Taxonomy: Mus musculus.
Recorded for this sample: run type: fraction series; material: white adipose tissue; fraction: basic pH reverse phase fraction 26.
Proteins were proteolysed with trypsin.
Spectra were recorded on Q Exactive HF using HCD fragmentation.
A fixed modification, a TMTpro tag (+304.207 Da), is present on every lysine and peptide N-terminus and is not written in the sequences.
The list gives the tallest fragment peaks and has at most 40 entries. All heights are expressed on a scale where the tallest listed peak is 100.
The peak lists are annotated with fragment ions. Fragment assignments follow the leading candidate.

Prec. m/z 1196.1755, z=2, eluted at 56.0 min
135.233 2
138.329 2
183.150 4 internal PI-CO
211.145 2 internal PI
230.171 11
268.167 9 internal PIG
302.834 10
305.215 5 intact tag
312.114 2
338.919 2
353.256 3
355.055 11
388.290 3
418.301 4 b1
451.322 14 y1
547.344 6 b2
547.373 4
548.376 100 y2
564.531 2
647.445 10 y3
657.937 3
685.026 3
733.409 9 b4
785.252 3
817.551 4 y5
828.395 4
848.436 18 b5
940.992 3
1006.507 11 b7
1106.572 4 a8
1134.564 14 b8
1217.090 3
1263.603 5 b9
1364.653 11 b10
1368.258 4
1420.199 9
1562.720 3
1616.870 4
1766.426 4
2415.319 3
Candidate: LEGEDSAQETPIGLVPK
How sure: 99%
PTMs: only the fixed ones | Intensity explained: 70% | From protein: Phosphoenolpyruvate carboxykinase [GTP], mitochondrial (Pck2, Q8BH04) | Location: 562-578 | Species: Mus musculus